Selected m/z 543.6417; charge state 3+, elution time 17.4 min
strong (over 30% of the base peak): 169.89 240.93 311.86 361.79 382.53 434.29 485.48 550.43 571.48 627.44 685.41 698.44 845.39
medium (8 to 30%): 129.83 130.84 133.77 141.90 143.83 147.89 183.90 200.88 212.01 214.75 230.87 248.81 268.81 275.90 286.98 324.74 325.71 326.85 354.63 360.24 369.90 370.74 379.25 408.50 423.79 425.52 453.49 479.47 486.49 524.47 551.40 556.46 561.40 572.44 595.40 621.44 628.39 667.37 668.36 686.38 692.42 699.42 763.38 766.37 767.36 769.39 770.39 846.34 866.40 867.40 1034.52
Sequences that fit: {"AAAPAAAAPAPAAAAPAVAK": "probable, 90%"}
Chemical formula: C73H121N21O21 | Theoretical neutral mass: 1627.9046 Da | Mass error: -0.8 ppm
Labelled peaks:
- b10++, 382.53
- b6, 453.49
- y5, 485.48
- y5 iso1, 486.49
- b7, 524.47
- y6, 556.46
- b8, 595.40
- b16++, 621.44
- y7, 627.44
- y7 iso1, 628.39
- b9, 692.42
- y8, 698.44
- y8 iso1, 699.42
- b10, 763.38
- y9, 769.39
- y9 iso1, 770.39
- y12, 1034.52

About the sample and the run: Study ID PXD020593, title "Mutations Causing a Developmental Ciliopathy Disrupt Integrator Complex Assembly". Species in the dataset: Drosophila melanogaster and Homo sapiens. The study identifies INTS13 germline variants in families with an oral-facial-digital ciliopathy and tests how they affect Integrator complex assembly. These runs are affinity pull-downs from nuclear extracts of S2 cells expressing tagged wild-type INTS13, the two patient-derived INTS13 variants, or INTS15, compared with control pull-downs, to identify co-purifying Integrator subunits. Sample conditions: strain: S2. The protease here was trypsin. MS instrument: Orbitrap Fusion. Fragment m/z values are accurate only to about 0.5.